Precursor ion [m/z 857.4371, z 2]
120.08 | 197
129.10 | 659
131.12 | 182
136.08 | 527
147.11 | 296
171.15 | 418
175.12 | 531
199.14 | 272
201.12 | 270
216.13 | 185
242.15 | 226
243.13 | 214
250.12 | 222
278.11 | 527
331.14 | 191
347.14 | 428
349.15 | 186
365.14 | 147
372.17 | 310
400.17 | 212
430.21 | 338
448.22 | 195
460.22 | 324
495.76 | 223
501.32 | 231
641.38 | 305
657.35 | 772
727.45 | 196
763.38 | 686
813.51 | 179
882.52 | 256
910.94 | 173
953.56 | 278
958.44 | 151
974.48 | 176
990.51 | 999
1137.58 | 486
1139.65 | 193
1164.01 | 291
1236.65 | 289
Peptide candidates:
  NYSIVFPHDQPLAGR 99%
Elemental formula: C78H116N22O22
Calculated mass: 1712.8635 Da
Share of listed intensity explained: 44%
Cleavages seen: 7 of 14
Protein's organism: Tenebrio molitor
Precursor neutral mass: 1712.860 Da
Order not shown by the fragments: N1-Y2, P7-D9, Q10-G14
Fragment matches:
120.08 | 197 [imm(F)]
129.10 | 659 [?]
131.12 | 182 [?]
136.08 | 527 [imm(Y)]
147.11 | 296 [?]
171.15 | 418 [?]
175.12 | 531 [y1]
199.14 | 272 [?]
201.12 | 270 [int SI]
216.13 | 185 [?]
242.15 | 226 [int LAG]
243.13 | 214 [?]
250.12 | 222 [a2]
278.11 | 527 [b2]
331.14 | 191 [?]
347.14 | 428 [b3-H2O]
349.15 | 186 [?]
365.14 | 147 [b3]
372.17 | 310 [?]
400.17 | 212 [?]
430.21 | 338 [?]
448.22 | 195 [?]
460.22 | 324 [b4-H2O]
495.76 | 223 [y9(2+)]
501.32 | 231 [?]
641.38 | 305 [y6]
657.35 | 772 [?]
727.45 | 196 [?]
763.38 | 686 [?]
813.51 | 179 [?]
882.52 | 256 [?]
910.94 | 173 [?]
953.56 | 278 [?]
958.44 | 151 [?]
974.48 | 176 [?]
990.51 | 999 [y9]
1137.58 | 486 [y10]
1139.65 | 193 [?]
1164.01 | 291 [?]
1236.65 | 289 [y11]

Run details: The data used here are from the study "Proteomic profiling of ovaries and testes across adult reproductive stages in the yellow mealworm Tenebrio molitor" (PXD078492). This one is from Tenebrio molitor. Sample conditions: material: ovary; time: 1 days post-eclosion. The peptides result from digestion with trypsin. Fragment spectra were generated by HCD and measured on Q Exactive HF.